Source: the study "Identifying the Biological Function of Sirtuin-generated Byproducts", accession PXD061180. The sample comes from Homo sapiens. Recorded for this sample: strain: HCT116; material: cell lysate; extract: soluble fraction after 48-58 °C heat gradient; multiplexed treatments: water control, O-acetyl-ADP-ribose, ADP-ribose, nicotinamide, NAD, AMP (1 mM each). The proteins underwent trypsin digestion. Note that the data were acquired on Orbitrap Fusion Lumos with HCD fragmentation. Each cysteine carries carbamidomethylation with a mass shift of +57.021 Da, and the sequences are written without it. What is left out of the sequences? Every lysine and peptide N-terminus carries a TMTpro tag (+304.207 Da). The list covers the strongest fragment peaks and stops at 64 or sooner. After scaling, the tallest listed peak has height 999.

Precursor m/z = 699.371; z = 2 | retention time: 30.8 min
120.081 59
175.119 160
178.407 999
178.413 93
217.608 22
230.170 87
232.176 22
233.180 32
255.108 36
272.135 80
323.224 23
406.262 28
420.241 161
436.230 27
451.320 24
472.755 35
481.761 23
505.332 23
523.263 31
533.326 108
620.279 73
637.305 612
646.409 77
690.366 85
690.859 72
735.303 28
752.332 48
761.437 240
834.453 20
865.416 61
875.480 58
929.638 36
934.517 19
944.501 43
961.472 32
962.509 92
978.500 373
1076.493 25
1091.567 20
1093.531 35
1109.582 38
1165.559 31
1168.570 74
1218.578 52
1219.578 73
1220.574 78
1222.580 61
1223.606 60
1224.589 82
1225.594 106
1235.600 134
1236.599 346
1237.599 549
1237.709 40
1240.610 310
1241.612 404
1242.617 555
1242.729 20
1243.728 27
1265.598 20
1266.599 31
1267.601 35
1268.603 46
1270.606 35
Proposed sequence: DLIDNSFNR - confident
Mods: only the fixed ones
Formula: C54[13C]7H97N15[15N]2O20
Backbone bonds with an ion: 8 of 8
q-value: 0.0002
Interpreted peaks: {"120.081": "imm F", "175.119": "y1", "272.135": "y2-NH3", "420.241": "b1", "436.230": "y3", "505.332": "a2", "523.263": "y4", "533.326": "b2", "620.279": "y5-NH3", "637.305": "y5", "646.409": "b3", "690.366": "prec-H2O++", "690.859": "prec-NH3++", "735.303": "y6-NH3", "752.332": "y6", "761.437": "b4", "865.416": "y7", "875.480": "b5", "934.517": "a6", "944.501": "b6-H2O", "961.472": "y8-NH3", "962.509": "b6", "978.500": "y8", "1091.567": "b7-H2O", "1109.582": "b7"}